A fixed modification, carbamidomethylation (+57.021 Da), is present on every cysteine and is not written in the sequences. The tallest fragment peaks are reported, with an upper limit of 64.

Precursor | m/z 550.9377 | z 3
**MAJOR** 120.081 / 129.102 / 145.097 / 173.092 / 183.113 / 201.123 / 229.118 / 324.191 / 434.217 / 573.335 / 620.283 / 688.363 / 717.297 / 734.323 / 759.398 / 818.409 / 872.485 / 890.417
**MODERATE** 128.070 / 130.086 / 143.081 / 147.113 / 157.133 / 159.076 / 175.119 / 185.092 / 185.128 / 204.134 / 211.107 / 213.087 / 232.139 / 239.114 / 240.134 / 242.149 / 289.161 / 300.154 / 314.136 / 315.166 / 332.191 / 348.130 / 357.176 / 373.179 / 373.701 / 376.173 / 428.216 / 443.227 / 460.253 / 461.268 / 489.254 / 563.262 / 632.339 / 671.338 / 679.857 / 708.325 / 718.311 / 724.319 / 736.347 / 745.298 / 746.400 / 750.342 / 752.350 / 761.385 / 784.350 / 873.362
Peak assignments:
- y1 +R, 175.12
- y3 +CV, 434.22
- y4 +E, 563.26
- y5 +G, 620.28
- y6 +N, 734.32
- y8 +GV, 890.42
- b5, 632.34
- b6 +E, 761.39
- b7 +G, 818.41
- y6-NH3, 717.30
- int(LEG), 300.15
- int(ENL), 357.18
- Imm-F, 120.08
Sequence: FKENLEGVNGECVR
Estimated probability: 0.99
PTMs: only the fixed ones
Intensity explained: 25%
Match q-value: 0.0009
Order not fixed by the main ion series: F1-L5, C12-V13

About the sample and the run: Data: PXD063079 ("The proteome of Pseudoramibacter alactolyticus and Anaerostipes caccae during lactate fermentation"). Species in the dataset: Anaerostipes caccae and Pseudoramibacter alactolyticus. Conditions of this sample: material: cells; time: mid-exponential phase. Protease used: trypsin. Which instrument and fragmentation? Q Exactive and HCD.